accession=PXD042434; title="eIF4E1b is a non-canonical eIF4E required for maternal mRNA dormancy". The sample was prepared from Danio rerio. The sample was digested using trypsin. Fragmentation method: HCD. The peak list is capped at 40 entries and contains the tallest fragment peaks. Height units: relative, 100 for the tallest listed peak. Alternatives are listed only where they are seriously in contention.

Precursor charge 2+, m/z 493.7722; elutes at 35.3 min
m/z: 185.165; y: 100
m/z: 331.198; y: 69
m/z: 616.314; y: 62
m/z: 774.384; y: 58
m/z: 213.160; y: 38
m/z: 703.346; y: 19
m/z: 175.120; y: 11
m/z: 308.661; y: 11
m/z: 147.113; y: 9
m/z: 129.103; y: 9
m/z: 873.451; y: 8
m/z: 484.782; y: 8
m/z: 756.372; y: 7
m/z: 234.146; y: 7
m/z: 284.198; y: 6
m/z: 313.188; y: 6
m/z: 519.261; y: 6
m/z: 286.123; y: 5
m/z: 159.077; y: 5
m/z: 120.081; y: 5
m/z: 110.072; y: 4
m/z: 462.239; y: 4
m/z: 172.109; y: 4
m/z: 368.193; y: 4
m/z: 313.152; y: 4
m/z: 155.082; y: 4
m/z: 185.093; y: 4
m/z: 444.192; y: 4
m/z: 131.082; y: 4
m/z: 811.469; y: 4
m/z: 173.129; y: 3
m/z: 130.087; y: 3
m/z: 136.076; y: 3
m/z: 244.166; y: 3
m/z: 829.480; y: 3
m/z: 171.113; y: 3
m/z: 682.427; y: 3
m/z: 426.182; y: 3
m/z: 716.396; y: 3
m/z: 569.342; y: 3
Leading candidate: LVASPGMPSK - confident, 99%
Molecular formula: C43H75N11O13S | Bonds covered: 9 of 9 | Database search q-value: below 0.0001 | Protein: Probable ATP-dependent RNA helicase DDX4 isoform X1 (ddx4, A0AC58GIH0) | Residues: 532-541 | Observed mass: 985.530 Da | Residues the ladder does not order: none
Annotation:
185.165  a(2)
331.198  y(3)
616.314  y(6)
774.384  y(8)
213.160  b(2)
703.346  y(7)
308.661  y(6) 2+
147.113  y(1)
129.103  y(1)-H2O
873.451  y(9)
756.372  y(8)-H2O
234.146  y(2)
284.198  b(3)
313.188  y(3)-H2O
519.261  y(5)
286.123  PGM internal
159.077  AS internal
462.239  y(4)
313.152  ASPG internal
155.082  PG internal
185.093  SP internal
131.082  AS-CO internal
130.087  y(1)-NH3
171.113  VA internal